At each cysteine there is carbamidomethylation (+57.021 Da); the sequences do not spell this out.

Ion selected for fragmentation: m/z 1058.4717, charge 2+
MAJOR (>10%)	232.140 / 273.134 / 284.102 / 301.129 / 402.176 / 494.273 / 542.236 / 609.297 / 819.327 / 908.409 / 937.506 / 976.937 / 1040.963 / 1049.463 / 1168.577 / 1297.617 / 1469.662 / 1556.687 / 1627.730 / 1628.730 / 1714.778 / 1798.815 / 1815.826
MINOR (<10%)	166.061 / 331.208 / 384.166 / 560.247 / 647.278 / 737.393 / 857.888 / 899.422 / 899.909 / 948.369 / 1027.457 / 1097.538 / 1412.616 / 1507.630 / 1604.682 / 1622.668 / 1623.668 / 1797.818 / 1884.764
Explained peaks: y(2) = 232.140, y(3) = 331.208, y(4) = 494.273, y(5) = 609.297, y(6) = 737.393, y(8) = 937.506, y(9) = 1097.538, y(10) = 1168.577, y(11) = 1297.617, y(13) = 1469.662, y(14) = 1556.687, y(15) = 1627.730, y(16) = 1714.778, y(16)^2+ = 857.888, y(17) = 1815.826, y(17)^2+ = 908.409, y(18)^2+ = 976.937, b(2) = 301.129, b(3) = 402.176, b(5) = 560.247, b(6) = 647.278, b(8) = 819.327, b(9) = 948.369, b(14) = 1507.630, b(15) = 1622.668, y(17)-18 = 1797.818, y(17)-17^2+ = 899.909, b(3)-18 = 384.166, b(5)-18 = 542.236, b(15)-18 = 1604.682, a(2) = 273.134, parent-18^2+ = 1049.463, b(15) 13C = 1623.668, y(15) 13C = 1628.730, y(17)-18 13C = 1798.815
Assignment: YHTSASGDEACSLKDYVGR, probability 99%
Modified residues: only the fixed ones; Formula: C88H134N26O33S; Bonds covered: 15 of 18; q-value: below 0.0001; Protein match: Heat shock protein 83 (A0A7M7GKI1); Location: 457-475; Order taken from the database: G7-D8, S12-L13, G18-R19

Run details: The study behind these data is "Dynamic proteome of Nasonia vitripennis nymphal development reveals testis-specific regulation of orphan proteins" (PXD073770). Source organism: Nasonia vitripennis. The digest was prepared with trypsin. Spectra were acquired on Q Exactive HF.